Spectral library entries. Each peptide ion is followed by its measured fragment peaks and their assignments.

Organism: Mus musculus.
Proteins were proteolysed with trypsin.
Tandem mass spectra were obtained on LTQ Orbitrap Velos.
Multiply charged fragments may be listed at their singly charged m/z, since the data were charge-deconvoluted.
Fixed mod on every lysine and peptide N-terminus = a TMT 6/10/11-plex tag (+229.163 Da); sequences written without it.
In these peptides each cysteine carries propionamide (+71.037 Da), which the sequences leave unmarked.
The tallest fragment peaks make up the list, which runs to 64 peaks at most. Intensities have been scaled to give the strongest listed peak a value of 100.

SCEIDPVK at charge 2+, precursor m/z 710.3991
106.83	1	?
107.28	2	?
111.59	1	?
116.04	1	?
119.21	1	?
122.50	1	?
132.30	2	?
136.08	4	?
173.15	2	?
175.16	2	?
176.16	3	?
181.71	1	?
188.16	5	?
198.47	2	?
230.17	44	cleaved tag
286.61	1	?
289.21	6	a1+
313.25	2	?
317.20	12	b1+
322.01	1	?
376.28	31	y1+
414.27	2	?
415.27	2	?
463.26	6	a2+
475.35	3	y2+
491.25	4	b2+
535.28	2	?
571.40	4	?
572.40	100	y3+
592.30	12	a3+
620.29	26	b3+
649.93	1	?
687.43	8	y4+
701.40	2	p-H2O++
705.38	5	a4+
733.38	13	b4+
776.42	4	?
800.51	3	y5+
848.41	84	b5+
877.52	2	?
929.55	2	y6+
945.45	4	b6+
1016.53	2	a7+
1044.53	4	b7+
1045.51	2	?
1103.60	2	y7+
1185.26	2	?
1193.38	2	?
1261.68	6	?
1262.67	36	?
1419.80	39	p+
Certainty: 99%

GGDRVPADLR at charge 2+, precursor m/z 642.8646
112.09	2	R-NH3 immonium
115.09	2	?
156.11	3	?
157.11	1	y1-H2O+
158.09	4	y1-NH3+
175.12	25	y1+
230.17	5	cleaved tag
253.17	1	?
271.18	6	y2-NH3+
284.13	4	PAD internal
287.19	2	b1+
288.20	100	y2+
308.18	1	?
390.73	1	?
413.75	2	y7++
421.75	1	?
459.24	8	b3+
463.28	1	?
476.27	1	?
508.27	1	?
539.30	4	?
554.29	2	y5-NH3+
555.80	1	b9++
571.32	4	y5+
573.32	4	?
598.32	6	b4-NH3+
615.34	6	b4+
625.35	2	?
625.84	1	?
633.86	4	p-H2O++
669.39	8	?
686.42	2	?
697.38	10	b5-NH3+
745.45	2	?
809.46	2	y7-NH3+
826.49	1	y7+
840.40	1	?
841.41	1	?
842.50	2	?
854.52	1	?
865.47	1	b7-NH3+
882.50	1	b7+
899.53	3	?
908.53	2	?
925.55	11	?
939.55	4	?
955.51	2	?
979.52	1	b8-H2O+
980.50	12	b8-NH3+
996.53	1	?
997.53	51	b8+
1067.57	2	?
1110.58	11	?
1128.62	10	?
1224.69	5	?
1242.70	3	?
1267.70	18	?
1284.73	18	p+
Certainty: 98%

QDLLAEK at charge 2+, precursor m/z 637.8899
102.06	7	E immonium
104.05	3	?
110.07	10	?
151.49	2	?
151.60	2	?
173.15	6	?
175.12	7	?
175.16	7	?
186.15	3	?
188.16	9	?
226.12	3	?
229.17	3	?
230.17	93	cleaved tag
247.20	3	?
248.18	15	?
260.15	13	?
266.51	2	?
330.24	16	a1+
358.23	20	b1+
369.46	2	?
376.28	37	y1+
395.24	2	?
401.27	4	?
411.82	2	?
422.24	4	?
432.26	8	?
473.26	66	b2+
491.29	2	?
494.95	2	?
505.32	17	y2+
528.27	2	?
547.24	2	?
553.85	2	?
558.34	7	a3+
576.36	41	y3+
579.79	2	?
585.34	3	?
586.34	33	b3+
619.35	3	?
628.89	3	p-H2O++
639.69	2	?
642.36	4	?
670.38	2	?
671.43	8	y4-H2O+
689.44	20	y4+
691.98	2	?
699.43	35	b4+
770.46	25	b5+
802.53	22	y5+
899.51	15	b6+
917.55	16	y6+
934.27	2	?
964.77	2	?
1038.16	3	?
1045.61	7	?
1090.51	2	?
1099.63	6	?
1116.66	14	?
1117.65	86	?
1120.66	34	?
1242.39	2	?
1257.74	3	?
1273.17	2	?
1274.78	100	p+
Certainty: 99%